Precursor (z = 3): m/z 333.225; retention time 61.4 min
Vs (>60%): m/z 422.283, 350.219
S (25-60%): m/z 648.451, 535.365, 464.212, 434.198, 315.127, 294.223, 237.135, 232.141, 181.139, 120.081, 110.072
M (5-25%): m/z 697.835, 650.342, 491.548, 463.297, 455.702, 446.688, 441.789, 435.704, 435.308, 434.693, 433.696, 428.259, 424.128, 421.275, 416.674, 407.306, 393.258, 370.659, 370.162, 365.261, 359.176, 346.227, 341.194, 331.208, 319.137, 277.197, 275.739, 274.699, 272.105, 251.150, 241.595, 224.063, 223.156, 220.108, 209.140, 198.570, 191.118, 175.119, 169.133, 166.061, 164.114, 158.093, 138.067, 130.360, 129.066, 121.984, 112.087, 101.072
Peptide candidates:
  LVHIIGALR[Label:13C(6)] (secure, 99%)
Mods: a heavy SILAC label on R9
Elemental formula: C40[13C]6H82N14O10
Monoisotopic mass: 996.6540 Da
Share of listed intensity explained: 51%
Cleavages seen: 7 of 8
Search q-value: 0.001
Protein: Transmembrane protein 43 (TMEM43, Q9BTV4)
Protein positions: 88-96
Precursor neutral mass: 996.653 Da
Residues whose order the peaks leave open: L1-V2
Fragment ions: internal-GA-CO at 101.072, immonium H at 110.072, internal-GA at 129.066, y1-NH3 at 164.114, y1 at 181.139, internal-VH-CO at 209.140, internal-HI-CO at 223.156, internal-VH at 237.135, internal-HI at 251.150, y2-NH3 at 277.197, y2 at 294.223, b3 at 350.219, y3 at 365.261, y7²⁺ at 393.258, y4 at 422.283, y5 at 535.365, y6 at 648.451

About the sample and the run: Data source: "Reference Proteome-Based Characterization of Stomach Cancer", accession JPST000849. The biological material was derived from Homo sapiens. Conditions of this sample: strain: SNU-1; material: cells; health: stomach cancer; fraction: fraction 7. The proteins underwent trypsin digestion. Setup: Q Exactive, HCD.